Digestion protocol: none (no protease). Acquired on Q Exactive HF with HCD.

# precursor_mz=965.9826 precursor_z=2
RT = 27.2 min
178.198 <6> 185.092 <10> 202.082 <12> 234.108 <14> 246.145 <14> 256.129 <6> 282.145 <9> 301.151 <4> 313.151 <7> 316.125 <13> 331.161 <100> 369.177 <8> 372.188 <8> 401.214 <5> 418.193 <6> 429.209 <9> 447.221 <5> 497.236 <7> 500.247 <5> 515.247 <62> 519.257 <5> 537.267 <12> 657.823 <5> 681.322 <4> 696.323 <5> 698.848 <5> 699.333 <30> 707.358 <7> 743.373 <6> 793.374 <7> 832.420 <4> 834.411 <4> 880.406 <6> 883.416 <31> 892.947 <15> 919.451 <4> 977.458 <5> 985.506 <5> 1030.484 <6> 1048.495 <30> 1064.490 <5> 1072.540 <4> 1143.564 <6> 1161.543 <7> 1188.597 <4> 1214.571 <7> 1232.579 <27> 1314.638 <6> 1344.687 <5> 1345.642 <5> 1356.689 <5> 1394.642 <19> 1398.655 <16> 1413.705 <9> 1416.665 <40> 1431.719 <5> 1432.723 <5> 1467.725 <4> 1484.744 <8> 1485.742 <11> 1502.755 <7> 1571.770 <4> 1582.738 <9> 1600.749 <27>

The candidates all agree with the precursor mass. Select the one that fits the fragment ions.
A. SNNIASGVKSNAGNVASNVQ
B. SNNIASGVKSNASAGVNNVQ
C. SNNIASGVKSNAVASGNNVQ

A

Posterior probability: 99%
Ion assignments:
202.08 b2
246.15 y2
301.15 internal SNV
316.13 b3
372.19 internal NVAS
401.21 a4
429.21 b4
447.22 y4
500.25 b5
657.82 b14++
698.85 b15-NH3++
707.36 b15++
743.37 b8
834.41 b18-H2O++
892.95 b19++
1072.54 b11
1188.60 y12
1314.64 b14
1344.69 y14
1413.71 b15
1431.72 y15
1432.72 y15 13C
1467.73 b16-NH3
1484.74 b16
1485.74 y16-NH3
1502.76 y16
1571.77 b17
Likely interfering peptide: SPAPPSPPTSEPSPSPSPSQ, 2+, precursor 965.95. Ions: b2 185.09, y2 234.11, b3 256.13, y3 331.16, y4 418.19, y5 515.25, b6 537.27, y7 699.33, b9 832.42, y9 883.42, b10 919.45, b11 1048.50, b13 1232.58, y14 1394.64, b15 1416.67, b17 1600.75